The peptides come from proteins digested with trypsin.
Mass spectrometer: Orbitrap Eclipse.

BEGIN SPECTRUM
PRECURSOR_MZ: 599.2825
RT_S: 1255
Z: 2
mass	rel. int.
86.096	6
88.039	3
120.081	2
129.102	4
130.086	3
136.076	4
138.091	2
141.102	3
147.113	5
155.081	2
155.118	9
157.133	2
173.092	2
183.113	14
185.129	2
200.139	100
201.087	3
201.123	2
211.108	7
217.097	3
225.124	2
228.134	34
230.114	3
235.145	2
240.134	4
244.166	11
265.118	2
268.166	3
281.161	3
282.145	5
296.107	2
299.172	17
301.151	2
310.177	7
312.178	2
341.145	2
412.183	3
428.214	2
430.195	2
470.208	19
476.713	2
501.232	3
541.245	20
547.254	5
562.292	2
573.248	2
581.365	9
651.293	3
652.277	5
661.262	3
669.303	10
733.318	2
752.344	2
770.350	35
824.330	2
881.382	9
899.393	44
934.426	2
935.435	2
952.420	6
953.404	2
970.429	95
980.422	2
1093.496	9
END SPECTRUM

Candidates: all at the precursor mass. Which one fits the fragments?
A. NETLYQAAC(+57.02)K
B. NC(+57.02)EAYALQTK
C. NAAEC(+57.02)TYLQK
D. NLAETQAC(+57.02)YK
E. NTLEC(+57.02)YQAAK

Choice D, NLAETQAC(+57.02)YK.

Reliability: 0.99
Identified fragments: 147.113 is y1 +K, 310.177 is y2 +Y, 470.208 is y3 +C(+57.02), 541.245 is y4 +A, 669.303 is y5 +Q, 770.350 is y6 +T, 899.393 is y7 +E, 970.429 is y8 +A, 228.134 is b2 +NL, 299.172 is b3 +A, 428.214 is b4 +E, 129.102 is y1-18, 130.086 is y1-17, 652.277 is y5-17, 752.344 is y6-18, 881.382 is y7-18, 952.420 is y8-18, 953.404 is y8-17, 476.713 is y8-18^2, 211.108 is b2-17, 281.161 is b3-18, 282.145 is b3-17, 200.139 is a2, 157.133 is internal LA-28, 173.092 is internal AE-28, 185.129 is internal LA, 201.087 is internal AE, 230.114 is internal TQ, 301.151 is internal TQA, 430.195 is internal AETQ, 86.096 is Imm-L/I, 136.076 is Imm-Y